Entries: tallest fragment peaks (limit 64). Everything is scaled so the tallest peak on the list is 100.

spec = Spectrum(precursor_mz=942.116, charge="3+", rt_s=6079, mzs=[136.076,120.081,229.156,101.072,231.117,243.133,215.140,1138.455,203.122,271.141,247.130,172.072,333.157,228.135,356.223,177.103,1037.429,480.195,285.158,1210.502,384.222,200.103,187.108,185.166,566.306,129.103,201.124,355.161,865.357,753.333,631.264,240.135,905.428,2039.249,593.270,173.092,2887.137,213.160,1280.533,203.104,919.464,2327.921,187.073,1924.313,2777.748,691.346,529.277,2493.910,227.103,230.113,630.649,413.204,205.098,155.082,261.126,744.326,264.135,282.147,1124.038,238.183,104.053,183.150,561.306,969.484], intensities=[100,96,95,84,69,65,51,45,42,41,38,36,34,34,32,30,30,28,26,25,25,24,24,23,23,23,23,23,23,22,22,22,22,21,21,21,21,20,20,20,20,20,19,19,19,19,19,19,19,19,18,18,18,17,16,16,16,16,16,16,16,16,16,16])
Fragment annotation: 631.264 [y6+], 865.357 [y8+], 1037.429 [y10+], 1138.455 [y11+], 1280.533 [y13+], 1124.038 [y22++], 231.117 [b2+], 691.346 [b6+], 919.464 [b8+], 173.092 [y2-H2O+], 203.122 [a2+], 230.113 [int. ATG], 271.141 [int. QAA], 413.204 [int. PSLD], 101.072 [imm Q], 104.053 [imm M], 120.081 [imm F], 136.076 [imm Y]
Possible peptides:
#1 MVYPSLDLLVDAVQAATGDSFTDHSTA, 90%
Chemical formula: C123H190N30O44S
Calculated mass: 2823.3273 Da
Backbone bonds with an ion: 9 of 26
Neutral mass: 2823.326 Da
Residues whose order the peaks leave open: M1-V2, Y3-S5, D7-L8, L9-Q14, G18-D19, S20-F21, T22-A27

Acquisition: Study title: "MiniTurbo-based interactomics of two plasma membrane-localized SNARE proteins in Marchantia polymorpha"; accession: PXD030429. Source species: Marchantia polymorpha. Proteins were cut into peptides with trypsin. Setup: Q Exactive, HCD.